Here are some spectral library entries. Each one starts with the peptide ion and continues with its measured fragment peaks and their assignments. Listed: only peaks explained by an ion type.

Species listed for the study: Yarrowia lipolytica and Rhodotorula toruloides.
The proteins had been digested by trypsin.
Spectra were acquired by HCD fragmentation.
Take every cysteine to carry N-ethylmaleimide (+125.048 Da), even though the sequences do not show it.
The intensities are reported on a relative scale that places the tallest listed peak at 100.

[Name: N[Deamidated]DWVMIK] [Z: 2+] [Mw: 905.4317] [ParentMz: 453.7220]
|M/Z|Abundance|annotation|
|---|---|---|
|129.10|12|y1-H2O|
|130.08|20|y1-NH3|
|147.11|46|y1|
|159.09|69|immonium W|
|203.06|21|a2|
|231.06|28|b2|
|231.11|7|int. VM|
|258.16|9|int. WV-CO|
|260.20|33|y2|
|274.12|7|int. DW-CO|
|286.15|18|int. WV|
|302.11|7|int. DW|
|330.18|27|y5-NH3++|
|338.69|8|y5++|
|391.24|53|y3|
|399.13|5|b3-H2O|
|417.14|14|b3|
|417.19|18|int. WVM|
|490.30|65|y4|
|516.21|11|b4|
|530.27|5|int. WVMI|
|676.38|100|y5|
|791.41|20|y6|
Confidence in the match: near certain